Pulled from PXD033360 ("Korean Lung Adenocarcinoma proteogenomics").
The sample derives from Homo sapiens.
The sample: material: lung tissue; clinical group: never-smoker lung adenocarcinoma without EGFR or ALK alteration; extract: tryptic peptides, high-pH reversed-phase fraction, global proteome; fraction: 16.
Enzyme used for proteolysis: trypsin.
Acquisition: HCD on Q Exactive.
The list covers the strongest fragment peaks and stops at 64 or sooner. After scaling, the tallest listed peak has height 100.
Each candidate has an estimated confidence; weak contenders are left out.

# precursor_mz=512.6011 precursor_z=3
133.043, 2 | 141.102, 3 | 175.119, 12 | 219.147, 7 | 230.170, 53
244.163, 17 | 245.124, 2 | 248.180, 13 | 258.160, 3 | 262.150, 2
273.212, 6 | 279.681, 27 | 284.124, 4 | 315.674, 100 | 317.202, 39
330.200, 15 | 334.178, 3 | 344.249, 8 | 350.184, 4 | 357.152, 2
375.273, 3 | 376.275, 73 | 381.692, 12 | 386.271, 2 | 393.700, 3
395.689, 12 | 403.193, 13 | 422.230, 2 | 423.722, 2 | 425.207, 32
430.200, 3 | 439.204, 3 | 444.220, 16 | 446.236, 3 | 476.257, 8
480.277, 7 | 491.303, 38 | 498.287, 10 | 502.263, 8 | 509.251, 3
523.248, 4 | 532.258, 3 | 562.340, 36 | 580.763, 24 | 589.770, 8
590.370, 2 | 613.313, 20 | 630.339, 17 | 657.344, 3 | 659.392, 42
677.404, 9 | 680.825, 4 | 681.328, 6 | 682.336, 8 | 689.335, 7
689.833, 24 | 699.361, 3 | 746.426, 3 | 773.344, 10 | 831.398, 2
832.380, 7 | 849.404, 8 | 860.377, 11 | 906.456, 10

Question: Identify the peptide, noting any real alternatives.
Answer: {"[TMT6plex]-REDC[Carbamidomethyl]SPADK[TMT6plex]": "99%"}

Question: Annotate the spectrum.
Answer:
- b3²⁺, 315.674
- y1, 376.275
- cleaved tag, 230.170
- y4, 659.392
- y2, 491.303
- y3, 562.340
- b8²⁺, 580.763
- b3-NH3, 613.313
- b3, 630.339
- y4²⁺, 330.200
- b4²⁺, 395.689
- b5-NH3, 860.377
- y6, 906.456
- b4-NH3, 773.344
- b2-NH3, 498.287
- b7²⁺, 523.248
- PAD internal, 284.124
- b5²⁺, 439.204
- b2²⁺, 258.160
- y5, 746.426
- b5-H2O²⁺, 430.200
- b1, 386.271
- immonium C(cam), 133.043